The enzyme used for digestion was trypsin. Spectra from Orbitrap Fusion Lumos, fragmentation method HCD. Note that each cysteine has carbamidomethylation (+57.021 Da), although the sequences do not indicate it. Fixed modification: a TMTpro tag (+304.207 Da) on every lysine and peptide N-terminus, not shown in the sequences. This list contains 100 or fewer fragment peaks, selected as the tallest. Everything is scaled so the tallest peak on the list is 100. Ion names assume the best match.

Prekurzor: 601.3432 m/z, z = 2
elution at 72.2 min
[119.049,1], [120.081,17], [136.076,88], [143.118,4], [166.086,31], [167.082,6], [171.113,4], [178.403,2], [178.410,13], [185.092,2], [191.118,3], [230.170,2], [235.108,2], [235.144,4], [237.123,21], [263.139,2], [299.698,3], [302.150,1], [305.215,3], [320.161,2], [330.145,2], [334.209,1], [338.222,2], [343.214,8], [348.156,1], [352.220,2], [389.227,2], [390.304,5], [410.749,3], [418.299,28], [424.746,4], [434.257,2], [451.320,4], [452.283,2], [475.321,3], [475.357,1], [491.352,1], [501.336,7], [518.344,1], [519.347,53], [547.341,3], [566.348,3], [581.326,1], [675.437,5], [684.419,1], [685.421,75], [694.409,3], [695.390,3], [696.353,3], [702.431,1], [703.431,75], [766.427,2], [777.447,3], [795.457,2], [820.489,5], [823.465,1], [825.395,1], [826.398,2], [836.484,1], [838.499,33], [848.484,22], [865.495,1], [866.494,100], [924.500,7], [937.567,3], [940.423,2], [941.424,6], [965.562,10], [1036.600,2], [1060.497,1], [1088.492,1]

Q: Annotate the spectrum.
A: 166.09: y1 +F; 237.12: y2 +A; 418.30: b1 +I; 519.35: b2 +T; 703.43: b4 +PS; 866.49: b5 +Y; 965.56: b6 +V; 1036.60: b7 +A; 501.34: b2-H2O; 685.42: b4-H2O; 848.48: b5-H2O; 390.30: a1; 491.35: a2; 675.44: a4; 838.50: a5; 937.57: a6; 143.12: VA-CO internal; 167.08: PS-H2O internal; 171.11: VA internal; 185.09: PS internal; 235.14: YV-CO internal; 263.14: YV internal; 330.15: PSY-H2O internal; 348.16: PSY internal; 120.08: imm(F); 136.08: imm(Y); 305.22: intact tag

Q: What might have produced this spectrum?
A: ITPSYVAF, probability 0.99

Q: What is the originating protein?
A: Endoplasmic reticulum chaperone BiP (HSPA5, P11021), residues 61 to 68.

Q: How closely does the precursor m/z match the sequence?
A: Theoretical m/z 601.3430; mass error +0.3 ppm.

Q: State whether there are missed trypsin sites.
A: None were missed.

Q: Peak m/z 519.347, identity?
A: What appears at m/z 519.347 is b2, namely the first 2 residues (IT), charge 1+.